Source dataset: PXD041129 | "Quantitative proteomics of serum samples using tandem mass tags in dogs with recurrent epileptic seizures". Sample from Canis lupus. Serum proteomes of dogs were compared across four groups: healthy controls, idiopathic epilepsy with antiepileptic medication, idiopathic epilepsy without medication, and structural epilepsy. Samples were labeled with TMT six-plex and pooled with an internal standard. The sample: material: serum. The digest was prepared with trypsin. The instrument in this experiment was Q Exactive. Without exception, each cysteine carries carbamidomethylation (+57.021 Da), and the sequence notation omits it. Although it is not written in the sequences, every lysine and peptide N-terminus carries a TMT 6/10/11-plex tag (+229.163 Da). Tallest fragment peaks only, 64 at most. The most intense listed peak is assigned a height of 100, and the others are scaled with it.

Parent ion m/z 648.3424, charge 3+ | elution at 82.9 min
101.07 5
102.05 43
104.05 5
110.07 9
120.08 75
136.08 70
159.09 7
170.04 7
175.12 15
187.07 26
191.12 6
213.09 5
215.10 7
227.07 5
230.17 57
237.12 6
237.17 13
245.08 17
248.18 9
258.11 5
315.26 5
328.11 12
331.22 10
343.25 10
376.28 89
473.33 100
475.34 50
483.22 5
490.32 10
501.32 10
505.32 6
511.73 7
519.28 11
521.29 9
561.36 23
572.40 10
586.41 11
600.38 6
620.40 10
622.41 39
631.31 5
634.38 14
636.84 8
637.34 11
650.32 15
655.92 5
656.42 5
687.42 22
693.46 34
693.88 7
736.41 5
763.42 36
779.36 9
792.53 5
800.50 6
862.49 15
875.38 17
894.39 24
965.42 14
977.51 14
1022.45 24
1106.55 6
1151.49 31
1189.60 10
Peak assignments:
  376.28 y1
  475.34 y2
  622.41 y3
  693.46 y4
  650.32 b3
  779.36 b4
  894.39 b5
  965.42 b6
  1022.45 b7
  1151.49 b8
  258.11 AGE internal
  102.05 E immonium
  104.05 M immonium
  120.08 F immonium
  230.17 cleaved tag
Best candidate: CLM(ox)EDAGEVAFVK
Match probability: 90%
Competing matches: none in contention
Matched intensity: 44% | Backbone bonds with an ion: 10 of 12 | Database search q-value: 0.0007 | Stretches of unproven order: C1-M3